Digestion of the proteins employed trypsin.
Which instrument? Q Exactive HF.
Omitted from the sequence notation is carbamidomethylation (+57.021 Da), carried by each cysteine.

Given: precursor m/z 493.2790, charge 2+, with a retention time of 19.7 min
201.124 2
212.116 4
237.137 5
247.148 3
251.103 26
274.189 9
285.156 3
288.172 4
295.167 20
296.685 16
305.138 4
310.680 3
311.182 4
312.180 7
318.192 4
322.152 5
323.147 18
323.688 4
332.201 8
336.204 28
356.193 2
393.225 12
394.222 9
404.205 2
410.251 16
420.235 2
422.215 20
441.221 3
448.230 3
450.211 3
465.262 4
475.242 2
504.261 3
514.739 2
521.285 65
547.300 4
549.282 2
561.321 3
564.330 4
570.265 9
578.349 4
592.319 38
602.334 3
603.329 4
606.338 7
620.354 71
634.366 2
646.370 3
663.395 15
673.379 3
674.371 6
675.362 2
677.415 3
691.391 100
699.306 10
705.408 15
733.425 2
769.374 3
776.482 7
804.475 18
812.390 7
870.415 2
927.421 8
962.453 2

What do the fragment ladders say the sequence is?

Precursor neutral mass is 984.543 Da (m/z 493.2790, charge state 2+).

The b ladder begins at 1.007 (a proton) and is read from the N-terminus:
b? 336.204: +335.197 = an open gap
b? 393.225: +57.021 = G
b? 521.285: +128.060 = Q
b? 620.354: +99.069 = V
b? 691.391: +71.037 = A
b? 804.475: +113.084 = L/I
End of the b ladder to MH+ - H2O: 163.07 = Y

That gives [gap 335.197]GQVALY; these steps do not settle the rest. Leu and Ile weigh the same, so both are written L.

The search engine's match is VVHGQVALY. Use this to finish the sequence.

335.197 Da is VVH, whose residues add up to 335.196.
Its calculated mass is 984.539 Da, and the precursor gives 984.543.

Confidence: 99%
Ions assigned:
295.167	y2
336.204	b3
393.225	b4
521.285	b5
620.354	b6
310.680	b6^2+
691.391	b7
804.475	b8
318.192	b3-H2O
504.261	b5-NH3
603.329	b6-NH3
673.379	b7-H2O
663.395	a7
776.482	a8
237.137	internal-VH
285.156	internal-GQV
323.147	internal-HGQ
356.193	internal-GQVA
422.215	internal-VHGQ